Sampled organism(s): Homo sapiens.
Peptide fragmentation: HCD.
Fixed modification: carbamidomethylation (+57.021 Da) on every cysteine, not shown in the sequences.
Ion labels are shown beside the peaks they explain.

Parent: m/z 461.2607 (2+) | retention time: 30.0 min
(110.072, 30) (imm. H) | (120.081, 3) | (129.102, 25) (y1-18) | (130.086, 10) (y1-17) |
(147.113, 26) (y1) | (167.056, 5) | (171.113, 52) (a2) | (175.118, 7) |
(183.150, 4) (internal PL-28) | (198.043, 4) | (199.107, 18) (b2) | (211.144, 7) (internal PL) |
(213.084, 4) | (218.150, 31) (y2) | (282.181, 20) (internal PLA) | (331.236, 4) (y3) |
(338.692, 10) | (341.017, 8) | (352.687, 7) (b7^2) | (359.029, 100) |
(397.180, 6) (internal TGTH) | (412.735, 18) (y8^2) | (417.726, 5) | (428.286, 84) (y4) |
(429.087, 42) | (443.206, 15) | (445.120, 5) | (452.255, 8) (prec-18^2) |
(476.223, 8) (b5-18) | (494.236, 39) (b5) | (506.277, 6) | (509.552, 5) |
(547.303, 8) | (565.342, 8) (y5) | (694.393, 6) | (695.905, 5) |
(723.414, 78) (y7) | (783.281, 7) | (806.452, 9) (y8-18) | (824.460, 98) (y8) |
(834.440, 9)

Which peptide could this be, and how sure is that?
PTGTHPLAK
Confidence: secure, 99%

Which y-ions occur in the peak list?
y1, y2, y3, y4, y5, y7 and y8.